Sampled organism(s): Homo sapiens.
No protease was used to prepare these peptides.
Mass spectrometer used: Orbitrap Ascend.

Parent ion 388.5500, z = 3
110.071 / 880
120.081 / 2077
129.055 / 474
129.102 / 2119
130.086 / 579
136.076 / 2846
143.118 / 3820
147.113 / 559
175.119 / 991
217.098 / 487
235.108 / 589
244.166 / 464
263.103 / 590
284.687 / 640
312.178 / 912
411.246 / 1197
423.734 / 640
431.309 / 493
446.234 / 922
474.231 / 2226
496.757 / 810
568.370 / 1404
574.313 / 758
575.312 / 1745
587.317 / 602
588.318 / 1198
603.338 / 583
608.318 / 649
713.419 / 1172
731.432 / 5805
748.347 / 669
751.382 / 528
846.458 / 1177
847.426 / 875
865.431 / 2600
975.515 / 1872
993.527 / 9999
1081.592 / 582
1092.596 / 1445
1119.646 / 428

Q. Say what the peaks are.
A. 110.071 [immonium H], 120.081 [immonium F], 129.102 [y1-H2O], 130.086 [y1-NH3], 136.076 [immonium Y], 143.118 [a2], 147.113 [y1], 235.108 [int FD-CO], 263.103 [int FD], 284.687 [y4²⁺], 423.734 [y6²⁺], 431.309 [y3], 568.370 [y4], 731.432 [y5], 846.458 [y6], 975.515 [y7-H2O], 993.527 [y7], 1092.596 [y8]

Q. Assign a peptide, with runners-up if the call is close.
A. AVFDYHRKK - secure
Another precursor seems to contribute: RTSEIYVHR (3+, m/z 387.54): 175.119 [y1], 312.178 [y2], 411.246 [y3], 474.231 [b4], 574.313 [y4], 587.317 [b5]